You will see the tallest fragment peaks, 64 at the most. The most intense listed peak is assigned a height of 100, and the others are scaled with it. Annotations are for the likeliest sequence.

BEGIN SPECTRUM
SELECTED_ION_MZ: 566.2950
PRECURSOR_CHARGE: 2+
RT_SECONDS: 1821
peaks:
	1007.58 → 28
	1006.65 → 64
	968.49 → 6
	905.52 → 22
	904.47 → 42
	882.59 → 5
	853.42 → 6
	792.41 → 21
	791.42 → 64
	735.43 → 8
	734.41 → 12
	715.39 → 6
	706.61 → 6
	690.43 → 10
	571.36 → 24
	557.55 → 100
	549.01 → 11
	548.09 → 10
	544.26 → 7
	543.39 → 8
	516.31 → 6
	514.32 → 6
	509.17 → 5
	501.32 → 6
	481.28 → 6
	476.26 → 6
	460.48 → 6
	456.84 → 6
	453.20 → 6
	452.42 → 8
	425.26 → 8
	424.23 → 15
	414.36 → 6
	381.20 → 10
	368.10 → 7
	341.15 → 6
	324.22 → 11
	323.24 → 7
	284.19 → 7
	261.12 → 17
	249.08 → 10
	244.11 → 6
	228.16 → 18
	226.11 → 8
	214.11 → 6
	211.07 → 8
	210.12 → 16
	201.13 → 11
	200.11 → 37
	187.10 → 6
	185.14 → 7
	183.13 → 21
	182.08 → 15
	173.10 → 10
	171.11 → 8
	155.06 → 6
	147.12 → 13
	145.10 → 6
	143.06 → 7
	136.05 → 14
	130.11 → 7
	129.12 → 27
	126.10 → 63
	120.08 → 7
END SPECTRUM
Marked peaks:
147.12	y1 +K
261.12	y2 +N
424.23	y3 +Y
571.36	y4 +F
734.41	y5 +Y
791.42	y6 +G
904.47	y7 +I
228.16	b2 +QV
341.15	b3 +I
129.12	y1-H2O
244.11	y2-NH3
210.12	b2-H2O
323.24	b3-H2O
324.22	b3-NH3
381.20	b4-NH3
543.39	b5-H2O
690.43	b6-H2O
853.42	b7-H2O
968.49	b8-NH3
200.11	a2
557.55	prec-H2O^2
120.08	immonium F
136.05	immonium Y
792.41	y6 M+1
905.52	y7 M+1
Peptide: QVIGYFYNK
Estimated confidence: very strong
Chemical formula: C55H78N12O14
Monoisotopic mass: 1130.5760 Da
Mass error: -0.5 ppm
Matched intensity: 54%
Backbone bonds with an ion: 7 of 8
Protein match: Extracellular solute-binding protein family 1 (Ccel_3246, B8I0X9)
Order not shown by the fragments: Q1-V2

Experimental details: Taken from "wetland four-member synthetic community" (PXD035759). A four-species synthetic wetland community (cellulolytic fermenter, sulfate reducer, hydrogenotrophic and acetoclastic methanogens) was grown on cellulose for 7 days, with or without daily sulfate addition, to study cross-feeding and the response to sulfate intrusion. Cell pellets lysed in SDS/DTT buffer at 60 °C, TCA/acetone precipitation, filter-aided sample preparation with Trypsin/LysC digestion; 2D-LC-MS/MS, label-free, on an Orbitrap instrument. Sample conditions: organism: Ruminiclostridium cellulolyticum + Desulfovibrio vulgaris + Methanospirillum hungatei + Methanosaeta concilii; strain: H10 + Hildenborough + JF-1 + GP6; material: cells (quad-culture cell pellet); medium: modified VM medium with 10 g/L cellulose. Protease used: trypsin. Spectra were acquired by HCD fragmentation; the instrument was LTQ Orbitrap Elite. MS2 resolution: low (0.5 m/z tolerance).